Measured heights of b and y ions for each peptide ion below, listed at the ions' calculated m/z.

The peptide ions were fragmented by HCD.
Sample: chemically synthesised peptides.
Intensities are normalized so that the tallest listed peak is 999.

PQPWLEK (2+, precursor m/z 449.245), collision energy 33
147.113;999 (y1+)
226.119;400 (b2+)
276.155;104 (y2+)
323.171;14 (b3+)
336.689;33 (y5++)
389.239;269 (y3+)
509.251;23 (b4+)
575.319;123 (y4+)
622.335;21 (b5+)
672.372;589 (y5+)

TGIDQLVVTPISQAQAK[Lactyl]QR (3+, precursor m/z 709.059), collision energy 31
159.076;145 (b2+)
175.119;558 (y1+)
272.160;562 (b3+)
303.178;212 (y2+)
351.698;51 (y5++)
503.294;253 (y3+)
515.246;176 (b5+)
551.304;101 (y9++)
574.331;699 (y4+)
599.831;278 (y10++)
628.330;371 (b6+)
650.354;38 (y11++)
702.389;999 (y5+)
727.398;292 (b7+)
773.426;765 (y6+)
826.467;281 (b8+)
901.485;261 (y7+)
911.999;13 (b17++)
927.508;297 (y16++)
927.515;297 (b9+)
988.517;878 (y8+)
1012.560;37 (y18++)
1101.601;115 (y9+)
1137.651;5 (b11+)
1198.654;332 (y10+)
1224.683;37 (b12+)

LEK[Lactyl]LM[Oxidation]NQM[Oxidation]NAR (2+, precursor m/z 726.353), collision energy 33
175.119;295 (y1+)
243.134;204 (b2+)
246.156;180 (y2+)
360.199;197 (y3+)
443.250;999 (b3+)
507.234;221 (y4+)
556.334;81 (b4+)
605.289;159 (y9++)
635.293;202 (y5+)
749.336;562 (y6+)
896.371;667 (y7+)
945.471;856 (b7+)
1009.455;488 (y8+)
1209.571;128 (y9+)